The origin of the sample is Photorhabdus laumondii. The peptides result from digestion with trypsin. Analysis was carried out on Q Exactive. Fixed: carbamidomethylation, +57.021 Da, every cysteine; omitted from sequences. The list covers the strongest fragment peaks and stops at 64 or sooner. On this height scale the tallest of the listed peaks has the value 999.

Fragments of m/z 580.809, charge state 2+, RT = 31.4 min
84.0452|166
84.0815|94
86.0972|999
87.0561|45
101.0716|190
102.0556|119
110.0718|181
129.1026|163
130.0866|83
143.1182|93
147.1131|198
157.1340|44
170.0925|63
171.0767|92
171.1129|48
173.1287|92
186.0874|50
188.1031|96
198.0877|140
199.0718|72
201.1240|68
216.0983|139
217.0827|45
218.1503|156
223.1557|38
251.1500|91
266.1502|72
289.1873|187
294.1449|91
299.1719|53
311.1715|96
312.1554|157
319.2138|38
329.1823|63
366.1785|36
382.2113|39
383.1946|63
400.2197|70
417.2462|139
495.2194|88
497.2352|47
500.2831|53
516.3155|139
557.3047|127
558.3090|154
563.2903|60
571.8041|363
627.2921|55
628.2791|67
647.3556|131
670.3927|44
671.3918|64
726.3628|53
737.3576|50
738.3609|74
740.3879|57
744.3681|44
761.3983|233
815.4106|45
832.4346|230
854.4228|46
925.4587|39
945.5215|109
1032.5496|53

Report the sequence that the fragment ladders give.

Precursor m/z = 580.809, charge = 2+, neutral mass = 1159.603 Da.

Beginning at water plus a proton (19.018), read the y ions from the C-terminus:
y1 147.1131: +128.0953 = K
y2 218.1503: +71.0372 = A
y3 289.1873: +71.0370 = A
y4 417.2462: +128.0589 = Q
y5 516.3155: +99.0693 = V
y6 647.3556: +131.0401 = M
y7 761.3983: +114.0427 = N
y8 832.4346: +71.0363 = A
y9 945.5215: +113.0869 = L/I
y10 1032.5496: +87.0281 = S
Interval from the last y ion to the full peptide (MH+): 128.06 = Q

b series read N-terminus first; origin at a proton (1.007):
b2 216.0983: +215.0910 = tentatively N + T, or Q + S, order unknown
b3 329.1823: +113.0840 = L/I
b4 400.2197: +71.0374 = A
b 744.3681: +344.1484 = a gap of unknown composition

We match the spectrum to QSLANMVQAAK, calculated mass 1159.602 Da. Telling L from I takes more than these masses.

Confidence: confident
Fragment ions: 86.10 (Imm-L/I) | 571.80 (p-H2O^2) | 761.40 (y7) | 832.43 (y8) | 147.11 (y1) | 101.07 (a1) | 289.19 (y3) | 84.05 (Imm-Q-NH3) | 129.10 (y1-H2O) | 312.16 (b3-NH3) | 218.15 (y2) | 198.09 (b2-H2O) | 417.25 (y4) | 516.32 (y5) | 216.10 (b2) | 647.36 (y6) | 945.52 (y9) | 188.10 (a2) | 311.17 (b3-H2O) | 84.08 (Imm-K-NH3) | 130.09 (y1-NH3) | 199.07 (b2-NH3) | 400.22 (b4) | 201.12 (y2-NH3) | 628.28 (b6-NH3) | 329.18 (b3) | 383.19 (b4-NH3) | 627.29 (b6-H2O) | 1032.55 (y10) | 299.17 (LAN internal) | 726.36 (b7-H2O) | 186.09 (AN internal) | 497.24 (b5-NH3) | 854.42 (b8-H2O) | 87.06 (Imm-N) | 815.41 (y8-NH3) | 744.37 (b7) | 382.21 (b4-H2O) | 925.46 (b9-H2O)
Probably mixed in: LSHGQVDLSELGPNAAK/3 at m/z 579.30, with 500.28 (y5) | 557.30 (y6) | 670.39 (y7) | 737.36 (b7)